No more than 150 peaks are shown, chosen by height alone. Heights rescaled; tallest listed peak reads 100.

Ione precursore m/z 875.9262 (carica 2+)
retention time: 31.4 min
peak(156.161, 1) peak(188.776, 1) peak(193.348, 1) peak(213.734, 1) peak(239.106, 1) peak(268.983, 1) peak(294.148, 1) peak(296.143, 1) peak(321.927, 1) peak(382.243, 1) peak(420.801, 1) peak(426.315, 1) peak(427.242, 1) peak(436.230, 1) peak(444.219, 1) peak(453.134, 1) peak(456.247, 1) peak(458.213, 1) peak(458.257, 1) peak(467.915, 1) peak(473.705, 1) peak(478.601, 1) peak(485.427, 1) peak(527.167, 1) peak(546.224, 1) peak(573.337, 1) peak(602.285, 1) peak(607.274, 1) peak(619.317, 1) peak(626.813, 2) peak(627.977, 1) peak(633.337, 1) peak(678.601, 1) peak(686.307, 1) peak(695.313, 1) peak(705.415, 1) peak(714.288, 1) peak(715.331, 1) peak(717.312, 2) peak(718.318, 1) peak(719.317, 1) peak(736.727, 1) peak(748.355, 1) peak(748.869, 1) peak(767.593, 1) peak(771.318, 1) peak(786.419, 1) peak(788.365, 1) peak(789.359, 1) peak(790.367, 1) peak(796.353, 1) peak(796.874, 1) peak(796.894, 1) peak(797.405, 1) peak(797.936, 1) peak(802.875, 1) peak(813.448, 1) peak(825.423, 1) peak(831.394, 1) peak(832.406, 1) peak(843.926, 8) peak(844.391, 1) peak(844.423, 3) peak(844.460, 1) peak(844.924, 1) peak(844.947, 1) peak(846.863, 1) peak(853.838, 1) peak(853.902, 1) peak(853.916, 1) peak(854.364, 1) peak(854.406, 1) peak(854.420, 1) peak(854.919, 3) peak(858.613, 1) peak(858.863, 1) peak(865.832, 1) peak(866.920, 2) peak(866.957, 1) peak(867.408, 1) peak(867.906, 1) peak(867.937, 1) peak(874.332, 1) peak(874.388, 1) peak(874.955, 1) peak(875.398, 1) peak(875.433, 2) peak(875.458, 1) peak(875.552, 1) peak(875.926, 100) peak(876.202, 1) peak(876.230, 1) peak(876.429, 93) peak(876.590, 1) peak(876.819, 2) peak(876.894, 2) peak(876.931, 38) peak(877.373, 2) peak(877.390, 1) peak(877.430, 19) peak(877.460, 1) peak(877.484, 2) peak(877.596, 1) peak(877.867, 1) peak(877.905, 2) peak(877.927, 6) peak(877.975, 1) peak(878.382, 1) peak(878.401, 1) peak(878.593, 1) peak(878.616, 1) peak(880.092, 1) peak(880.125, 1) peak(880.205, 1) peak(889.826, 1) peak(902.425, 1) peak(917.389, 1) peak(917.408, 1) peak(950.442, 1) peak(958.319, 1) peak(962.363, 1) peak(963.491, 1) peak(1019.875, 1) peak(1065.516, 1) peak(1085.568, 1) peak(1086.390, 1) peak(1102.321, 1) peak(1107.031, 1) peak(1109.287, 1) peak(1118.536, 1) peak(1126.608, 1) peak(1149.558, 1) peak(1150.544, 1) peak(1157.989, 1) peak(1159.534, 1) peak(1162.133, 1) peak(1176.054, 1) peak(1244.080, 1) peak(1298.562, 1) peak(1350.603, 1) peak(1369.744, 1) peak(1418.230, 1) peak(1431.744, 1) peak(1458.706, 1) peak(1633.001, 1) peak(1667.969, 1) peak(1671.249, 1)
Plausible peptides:
1. (+57.02)-TPAQFDAEELRAAM(+15.99)K, probability 0.90
Chemical formula: C74H119N21O26S
Precursor error: +1.3 ppm
Cleavages seen: 11 of 14
Measured neutral mass: 1749.838 Da
Stretches of unproven order: A3-F5
Peak labels:
m/z 294.148: y2 +M(+15.99)K
m/z 436.230: y4 +AA
m/z 705.415: y6 +LR
m/z 963.491: y8 +EE
m/z 1149.558: y10 +DA
m/z 748.355: y13 2+ +AQF
m/z 796.894: y14 2+ +P
m/z 602.285: b5
m/z 717.312: b6 +D
m/z 788.365: b7 +A
m/z 917.408: b8 +E
m/z 1159.534: b10 +EL
m/z 802.875: b14 2+
m/z 1085.568: y10-CH4SO
m/z 771.318: b7-NH3
m/z 843.926: precursor-CH4SO 2+
m/z 866.920: precursor-H2O 2+
m/z 867.408: precursor-NH3 2+
m/z 875.926: precursor 2+
m/z 718.318: b6 isotope
m/z 719.317: b6 2nd isotope
m/z 844.423: precursor-CH4SO 2+ isotope
m/z 844.924: precursor-CH4SO 2+ 2nd isotope
m/z 867.906: precursor-NH3 2+ isotope
m/z 876.429: precursor 2+ isotope

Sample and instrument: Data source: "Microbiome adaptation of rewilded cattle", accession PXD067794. Material from Bos taurus was analysed. Sample details: material: feces; setting: rewilded free-ranging herd, forest and coastal foraging; extract: microbial cell protein, in-gel tryptic digest. Enzyme: trypsin. The instrument in this experiment was timsTOF Pro.